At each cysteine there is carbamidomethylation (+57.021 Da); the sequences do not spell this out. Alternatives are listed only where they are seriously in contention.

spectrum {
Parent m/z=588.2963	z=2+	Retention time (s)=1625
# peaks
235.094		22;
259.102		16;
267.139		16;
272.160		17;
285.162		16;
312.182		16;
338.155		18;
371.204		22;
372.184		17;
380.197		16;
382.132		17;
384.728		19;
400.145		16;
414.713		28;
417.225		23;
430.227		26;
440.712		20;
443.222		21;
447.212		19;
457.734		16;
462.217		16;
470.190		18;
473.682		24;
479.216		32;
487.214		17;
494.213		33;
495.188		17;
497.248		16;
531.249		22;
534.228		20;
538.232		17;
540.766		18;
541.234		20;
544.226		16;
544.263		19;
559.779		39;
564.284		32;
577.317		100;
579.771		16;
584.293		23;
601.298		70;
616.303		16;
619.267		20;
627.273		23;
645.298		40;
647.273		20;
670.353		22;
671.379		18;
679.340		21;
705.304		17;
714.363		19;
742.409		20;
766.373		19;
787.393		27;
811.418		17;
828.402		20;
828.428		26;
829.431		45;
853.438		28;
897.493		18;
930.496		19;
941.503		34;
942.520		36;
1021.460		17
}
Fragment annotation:
y2: 235.094
y4: 462.217
b3: 272.160
b5: 430.227
b7: 601.298
b9: 828.428
b10: 941.503
Candidates, best first: {"LASASGNLNISE": 0.70, "another sequence or form": 0.30}
Neutral mass: 1174.578 Da

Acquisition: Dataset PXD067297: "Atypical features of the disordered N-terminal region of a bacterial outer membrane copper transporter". This one is from Caulobacter vibrioides NA1000. The sample: strain: NA1000; medium: PYE. The protease here was trypsin. Tandem mass spectra were obtained on timsTOF Pro.